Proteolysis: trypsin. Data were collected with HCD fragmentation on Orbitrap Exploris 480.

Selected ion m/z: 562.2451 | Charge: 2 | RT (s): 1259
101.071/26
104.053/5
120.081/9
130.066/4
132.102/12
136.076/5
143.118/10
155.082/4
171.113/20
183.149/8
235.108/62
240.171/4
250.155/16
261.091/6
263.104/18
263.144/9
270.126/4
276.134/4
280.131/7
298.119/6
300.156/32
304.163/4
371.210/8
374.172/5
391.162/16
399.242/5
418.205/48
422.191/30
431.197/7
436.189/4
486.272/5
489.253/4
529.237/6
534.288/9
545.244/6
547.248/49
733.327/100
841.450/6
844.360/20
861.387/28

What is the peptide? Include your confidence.
DFQWEGGRE
Confidence: very strong, 99%

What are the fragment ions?
* 101.071 = immonium Q
* 120.081 = immonium F
* 235.108 = a2+
* 263.104 = b2+
* 276.134 = internal FQ
* 304.163 = y2+
* 391.162 = b3+
* 418.205 = y4+
* 422.191 = y7-H2O++
* 431.197 = y7++
* 529.237 = y5-H2O+
* 547.248 = y5+
* 733.327 = y6+
* 844.360 = y7-NH3+
* 861.387 = y7+

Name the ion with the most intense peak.
For m/z 733.327, the assignment is y6+: the last 6 residues (WEGGRE), charge 1+.

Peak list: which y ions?
y2, y4, y5, y6 and y7.

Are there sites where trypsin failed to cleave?
Cleavage did not occur after R8; the total is 1.